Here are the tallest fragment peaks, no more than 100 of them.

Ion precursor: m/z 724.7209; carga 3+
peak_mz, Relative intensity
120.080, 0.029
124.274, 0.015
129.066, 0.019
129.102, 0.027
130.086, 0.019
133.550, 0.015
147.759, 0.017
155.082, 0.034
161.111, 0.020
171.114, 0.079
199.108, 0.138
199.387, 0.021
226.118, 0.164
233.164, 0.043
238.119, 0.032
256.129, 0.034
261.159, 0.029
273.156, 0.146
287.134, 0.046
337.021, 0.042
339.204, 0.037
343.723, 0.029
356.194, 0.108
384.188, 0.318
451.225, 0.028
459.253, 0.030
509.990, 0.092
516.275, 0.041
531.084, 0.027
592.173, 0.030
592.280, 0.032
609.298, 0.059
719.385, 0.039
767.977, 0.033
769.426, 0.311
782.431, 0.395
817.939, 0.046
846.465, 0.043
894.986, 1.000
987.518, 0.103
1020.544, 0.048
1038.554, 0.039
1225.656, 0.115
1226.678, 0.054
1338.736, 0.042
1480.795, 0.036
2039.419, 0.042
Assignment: PTGQPGAPQLTQNIPRGPAGSK 0.99
Modified residues: none; Formula: C93H154N30O30; Calculated monoisotopic mass: 2171.1447 Da; Explained intensity: 83%; Source protein: Zinc finger protein 488 (ZNF488, Q96MN9); Protein positions: 125-146; Residues whose order the peaks leave open: P1-T2, P8-Q9, T11-I14, P15-R16, P18-K22
Peak annotations: 894.986: y18++ | 782.431: y15++ | 384.188: b4 | 769.426: y8 | 226.118: int(QP) | 273.156: y3-H2O | 199.108: b2 | 1225.656: y12 | 356.194: a4 | 987.518: y20++ | 171.114: a2 | 609.298: b7 | 287.134: int(TGQ) | 817.939: y16++ | 846.465: y17++ | 1338.736: y13 | 516.275: y6 | 339.204: int(PQL) | 256.129: b3 | 155.082: int(PG) | 238.119: b3-H2O | 592.280: b7-NH3 | 459.253: y5 | 451.225: int(PGAPQ) | 129.102: y1-H2O | 130.086: y1-NH3 | 129.066: int(GA)

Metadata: Organism(s): Homo sapiens. Fragment ions were generated by HCD.